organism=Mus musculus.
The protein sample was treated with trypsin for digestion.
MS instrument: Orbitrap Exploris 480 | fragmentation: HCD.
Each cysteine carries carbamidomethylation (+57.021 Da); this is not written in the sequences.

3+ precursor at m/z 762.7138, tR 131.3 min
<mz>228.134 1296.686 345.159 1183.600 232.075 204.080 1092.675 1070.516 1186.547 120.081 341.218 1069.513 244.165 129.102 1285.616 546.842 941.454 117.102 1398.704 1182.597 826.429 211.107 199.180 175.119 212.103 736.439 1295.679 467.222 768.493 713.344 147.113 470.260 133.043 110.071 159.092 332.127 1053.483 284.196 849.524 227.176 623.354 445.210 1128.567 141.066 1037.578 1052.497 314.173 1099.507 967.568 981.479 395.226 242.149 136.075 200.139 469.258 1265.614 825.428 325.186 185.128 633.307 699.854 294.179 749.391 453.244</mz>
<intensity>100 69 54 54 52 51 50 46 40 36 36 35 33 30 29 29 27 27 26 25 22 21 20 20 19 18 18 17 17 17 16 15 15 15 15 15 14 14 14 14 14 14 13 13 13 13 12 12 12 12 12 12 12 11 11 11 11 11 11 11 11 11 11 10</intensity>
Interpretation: CALMEALVLVSNQFKDYER
Posterior probability: 99%
Next best: none close
PTMs: only the fixed ones
Formula: C100H160N26O31S2
Error: +0.5 ppm
Explained intensity: 30%
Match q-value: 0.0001
Residues the ladder does not order: C1-A2, M4-L7, N12-D16, Y17-E18
Labelled peaks: immonium F (120.081), a1 (133.043), immonium Y (136.075), y1 (175.119), a2 (204.080), b2 (232.075), internal-ALV (284.196), internal-EAL (314.173), internal-MEA (332.127), b3 (345.159), internal-ALME (445.210), y3 (467.222), y11^2 (699.854), y12^2 (749.391), y8 (1099.507), y9 (1186.547), y10 (1285.616), y11 (1398.704)